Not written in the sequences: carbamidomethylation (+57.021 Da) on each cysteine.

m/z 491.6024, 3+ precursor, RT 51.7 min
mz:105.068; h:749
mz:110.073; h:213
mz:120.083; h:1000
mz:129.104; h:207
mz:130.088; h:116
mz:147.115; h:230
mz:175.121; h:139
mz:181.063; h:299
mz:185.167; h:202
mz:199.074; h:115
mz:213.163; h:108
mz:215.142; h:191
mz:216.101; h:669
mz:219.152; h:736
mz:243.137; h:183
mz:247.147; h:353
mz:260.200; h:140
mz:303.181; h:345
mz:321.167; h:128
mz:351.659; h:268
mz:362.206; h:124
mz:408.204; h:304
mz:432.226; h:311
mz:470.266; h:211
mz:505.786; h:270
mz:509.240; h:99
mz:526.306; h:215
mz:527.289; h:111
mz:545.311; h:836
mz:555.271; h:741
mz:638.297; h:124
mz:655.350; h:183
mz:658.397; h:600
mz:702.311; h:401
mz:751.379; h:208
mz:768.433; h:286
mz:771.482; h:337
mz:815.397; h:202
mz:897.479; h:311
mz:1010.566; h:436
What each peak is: 110.073 -> immonium H, 120.083 -> immonium F, 175.121 -> y1, 215.142 -> LE-CO internal, 243.137 -> LE internal, 303.181 -> y2, 351.659 -> b6++, 408.204 -> b4, 432.226 -> y3, 470.266 -> prec-CH4SO+++, 545.311 -> y4, 555.271 -> b5, 658.397 -> y5, 702.311 -> b6, 771.482 -> y6, 815.397 -> b7
Top candidate: HGVNFM[Oxidation]ILLEQR
Estimated confidence: 99%
Calculated monoisotopic mass: 1471.7606 Da | Mass error: +16.8 ppm | Share of listed intensity explained: 49% | Bonds covered: 8 of 11 | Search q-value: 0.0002

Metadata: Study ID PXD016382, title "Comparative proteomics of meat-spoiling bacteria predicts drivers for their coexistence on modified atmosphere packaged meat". Sample conditions: material: bacterial cells; medium: meat simulation medium; time: exponential growth phase. Cleaved with trypsin. Precursors were fragmented using HCD; instrument: Q Exactive HF-X.